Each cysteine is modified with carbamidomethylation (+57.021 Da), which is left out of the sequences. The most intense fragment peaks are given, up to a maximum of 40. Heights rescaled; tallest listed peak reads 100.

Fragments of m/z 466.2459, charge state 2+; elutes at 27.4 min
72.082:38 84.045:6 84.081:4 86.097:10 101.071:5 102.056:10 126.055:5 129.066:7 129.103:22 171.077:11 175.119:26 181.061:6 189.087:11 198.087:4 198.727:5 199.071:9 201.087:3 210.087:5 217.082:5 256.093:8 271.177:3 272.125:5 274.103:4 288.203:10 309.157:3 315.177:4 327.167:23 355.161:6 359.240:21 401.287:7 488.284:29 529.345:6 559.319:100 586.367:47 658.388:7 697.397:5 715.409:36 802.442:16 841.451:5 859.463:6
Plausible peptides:
* ESGVAEAIR: 99%
Modified residues: none
Precursor error: +0.2 ppm
Share of listed intensity explained: 68%
Protein match: Cof-like hydrolase (FUT82_11570, A0A0B7GVP6)
Position in protein: 262-270
Precursor neutral mass: 930.477 Da
Order not shown by the fragments: none
Peak assignments: 559.32 (y5), 72.08 (imm. V), 715.41 (y7), 488.28 (y4), 175.12 (y1), 359.24 (y3), 802.44 (y8), 189.09 (a2), 86.10 (imm. L/I), 288.20 (y2), 102.06 (a1), 199.07 (b2-H2O), 256.09 (b3-H2O), 658.39 (y6), 84.05 (imm. E-H2O), 355.16 (b4-H2O), 697.40 (y7-H2O), 272.13 (int AEA), 217.08 (b2), 274.10 (b3), 271.18 (y2-NH3), 201.09 (int AE)
Probable second peptide in the scan: AGSEGQLLR (2+), giving 129.07 (b2), 401.29 (y3), 529.35 (y4), 586.37 (y5), 859.46 (y8)

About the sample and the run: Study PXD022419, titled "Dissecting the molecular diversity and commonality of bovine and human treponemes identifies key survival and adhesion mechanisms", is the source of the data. Sample details: organism: Treponema phagedenis; material: cell pellet. The proteins had been digested by trypsin. The mass spectrometer used for acquisition was Q Exactive.